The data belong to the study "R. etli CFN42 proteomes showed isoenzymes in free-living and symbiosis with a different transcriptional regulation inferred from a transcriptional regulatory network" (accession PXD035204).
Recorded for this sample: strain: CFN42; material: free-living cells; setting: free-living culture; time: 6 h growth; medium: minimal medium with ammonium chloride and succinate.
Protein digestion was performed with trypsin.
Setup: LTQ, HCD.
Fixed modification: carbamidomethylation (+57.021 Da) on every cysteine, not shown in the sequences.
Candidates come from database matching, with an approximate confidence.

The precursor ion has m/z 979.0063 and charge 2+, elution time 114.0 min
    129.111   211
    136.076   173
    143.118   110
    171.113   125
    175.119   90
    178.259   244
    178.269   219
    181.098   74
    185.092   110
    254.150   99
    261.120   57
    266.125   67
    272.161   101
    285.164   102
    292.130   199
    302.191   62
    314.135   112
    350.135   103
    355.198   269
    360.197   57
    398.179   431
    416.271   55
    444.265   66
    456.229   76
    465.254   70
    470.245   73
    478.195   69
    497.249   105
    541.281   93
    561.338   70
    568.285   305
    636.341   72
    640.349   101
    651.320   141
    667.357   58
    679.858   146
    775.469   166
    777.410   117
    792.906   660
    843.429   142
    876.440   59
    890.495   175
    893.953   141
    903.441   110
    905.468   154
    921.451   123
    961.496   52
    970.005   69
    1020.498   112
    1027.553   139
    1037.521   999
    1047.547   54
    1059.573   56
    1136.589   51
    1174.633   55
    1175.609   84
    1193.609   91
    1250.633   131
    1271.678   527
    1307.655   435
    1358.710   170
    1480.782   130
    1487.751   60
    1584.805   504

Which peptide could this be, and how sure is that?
{"AVTTPESPFHDTISTVVR": 0.99}

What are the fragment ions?
175.12 → y1
561.34 → y5
775.47 → y7
890.50 → y8
1027.55 → y9
1174.63 → y10
1271.68 → y11
636.34 → y11++
1358.71 → y12
679.86 → y12++
1487.75 → y13
1584.81 → y14
792.91 → y14++
843.43 → y15++
893.95 → y16++
171.11 → b2
272.16 → b3
254.15 → b3-H2O
355.20 → b4-H2O
143.12 → a2
970.01 → p-H2O++
314.14 → internal-PES

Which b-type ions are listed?
b2 and b3.

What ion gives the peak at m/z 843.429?
m/z 843.429 is identified as y15++, representing the last 15 residues (TPESPFHDTISTVVR), charge 2+.